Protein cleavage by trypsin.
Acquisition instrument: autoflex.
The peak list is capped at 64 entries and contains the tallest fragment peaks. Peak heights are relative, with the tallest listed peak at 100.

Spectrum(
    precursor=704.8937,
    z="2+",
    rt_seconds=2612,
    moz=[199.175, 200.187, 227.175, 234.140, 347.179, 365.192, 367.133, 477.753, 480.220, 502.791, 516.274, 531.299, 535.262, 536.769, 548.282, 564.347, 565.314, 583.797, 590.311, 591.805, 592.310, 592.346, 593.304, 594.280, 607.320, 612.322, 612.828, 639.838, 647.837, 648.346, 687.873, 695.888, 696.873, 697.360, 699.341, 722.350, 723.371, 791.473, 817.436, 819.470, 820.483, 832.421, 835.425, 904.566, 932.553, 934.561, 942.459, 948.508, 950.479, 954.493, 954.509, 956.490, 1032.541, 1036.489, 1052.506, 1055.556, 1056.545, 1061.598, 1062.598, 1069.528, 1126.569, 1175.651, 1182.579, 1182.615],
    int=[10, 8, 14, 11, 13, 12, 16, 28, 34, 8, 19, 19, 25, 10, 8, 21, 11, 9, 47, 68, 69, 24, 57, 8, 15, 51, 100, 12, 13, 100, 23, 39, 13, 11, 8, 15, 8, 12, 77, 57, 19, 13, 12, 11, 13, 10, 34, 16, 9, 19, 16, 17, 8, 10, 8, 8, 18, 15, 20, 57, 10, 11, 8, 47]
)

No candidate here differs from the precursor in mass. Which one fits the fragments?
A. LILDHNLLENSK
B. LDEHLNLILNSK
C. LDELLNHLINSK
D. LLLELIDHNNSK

Option A, LILDHNLLENSK. The number of matched b and y ions is 17 for A, 8 for B, 7 for C and 10 for D.

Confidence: 99%
Explained peaks: 234.140 [y2], 590.311 [y5], 817.436 [y7], 954.493 [y8], 477.753 [y8^2+], 1069.528 [y9], 535.262 [y9^2+], 1182.615 [y10], 591.805 [y10^2+], 648.346 [y11^2+], 227.175 [b2], 592.346 [b5], 819.470 [b7], 932.553 [b8], 1061.598 [b9], 531.299 [b9^2+], 1175.651 [b10], 1052.506 [y9-NH3], 639.838 [y11-NH3^2+], 564.347 [a5], 791.473 [a7], 695.888 [precursor-H2O^2+], 365.192 [internal-HNL], 367.133 [internal-DHN], 480.220 [internal-LDHN], 592.310 [y10^2+ isotope], 1062.598 [b9 isotope]